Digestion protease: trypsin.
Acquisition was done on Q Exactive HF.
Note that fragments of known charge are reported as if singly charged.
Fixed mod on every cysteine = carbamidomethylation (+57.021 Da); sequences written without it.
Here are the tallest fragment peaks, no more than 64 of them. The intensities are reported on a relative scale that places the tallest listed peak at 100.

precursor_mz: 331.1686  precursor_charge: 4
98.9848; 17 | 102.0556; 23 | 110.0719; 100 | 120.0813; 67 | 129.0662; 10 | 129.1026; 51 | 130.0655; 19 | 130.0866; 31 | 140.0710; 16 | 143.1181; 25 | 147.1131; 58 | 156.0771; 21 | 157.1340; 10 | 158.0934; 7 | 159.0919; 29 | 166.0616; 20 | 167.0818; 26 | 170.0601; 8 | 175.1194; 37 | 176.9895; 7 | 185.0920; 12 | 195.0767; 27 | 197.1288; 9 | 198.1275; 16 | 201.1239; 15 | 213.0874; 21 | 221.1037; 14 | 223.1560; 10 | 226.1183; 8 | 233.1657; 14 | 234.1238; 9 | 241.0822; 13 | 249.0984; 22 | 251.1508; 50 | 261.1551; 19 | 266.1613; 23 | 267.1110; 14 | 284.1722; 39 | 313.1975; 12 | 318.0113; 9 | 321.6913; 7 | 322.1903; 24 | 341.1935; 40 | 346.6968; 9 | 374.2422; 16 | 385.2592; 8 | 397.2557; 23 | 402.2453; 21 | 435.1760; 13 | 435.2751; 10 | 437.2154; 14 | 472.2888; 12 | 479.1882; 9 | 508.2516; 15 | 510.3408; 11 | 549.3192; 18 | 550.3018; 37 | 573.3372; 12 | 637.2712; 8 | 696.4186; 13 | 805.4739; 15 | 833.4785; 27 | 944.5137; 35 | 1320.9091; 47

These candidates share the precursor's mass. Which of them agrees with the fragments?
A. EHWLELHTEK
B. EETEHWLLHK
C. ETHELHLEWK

B fits best. b and y ions matched: 2 for A, 6 for B and 2 for C.

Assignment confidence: 99%
Labelled peaks: 102.06 -> a(1); 110.07 -> H immonium; 129.10 -> y(1)-18; 130.09 -> y(1)-17; 147.11 -> y(1); 159.09 -> W immonium; 241.08 -> b(2)-18; 266.16 -> y(2)-18; 284.17 -> y(2); 397.26 -> y(3); 510.34 -> y(4); 696.42 -> y(5); 833.48 -> y(6); 944.51 -> y(7)-18